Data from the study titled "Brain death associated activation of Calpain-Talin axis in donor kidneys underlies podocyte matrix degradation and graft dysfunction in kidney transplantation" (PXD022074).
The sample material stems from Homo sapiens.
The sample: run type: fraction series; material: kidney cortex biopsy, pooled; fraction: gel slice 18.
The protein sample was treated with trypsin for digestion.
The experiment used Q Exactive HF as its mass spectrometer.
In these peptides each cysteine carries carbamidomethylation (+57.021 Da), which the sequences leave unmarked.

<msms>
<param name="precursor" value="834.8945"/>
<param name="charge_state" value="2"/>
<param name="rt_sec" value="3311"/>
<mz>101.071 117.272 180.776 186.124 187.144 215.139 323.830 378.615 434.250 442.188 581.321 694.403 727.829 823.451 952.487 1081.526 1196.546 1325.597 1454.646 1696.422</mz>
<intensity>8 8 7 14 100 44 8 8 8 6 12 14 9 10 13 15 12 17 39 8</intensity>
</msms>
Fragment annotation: 434.250 = y3, 581.321 = y4, 694.403 = y5, 823.451 = y6, 952.487 = y7, 1081.526 = y8, 1196.546 = y9, 1325.597 = y10, 1454.646 = y11, 727.829 = y11(2+), 215.139 = b2, 187.144 = a2
Sequence: TLEEDEEELFKMR [very strong]
Modifications: none
Cleavages seen: 9 of 12
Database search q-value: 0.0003
From protein: Ran-specific GTPase-activating protein (RANBP1, P43487)
Location: 40-52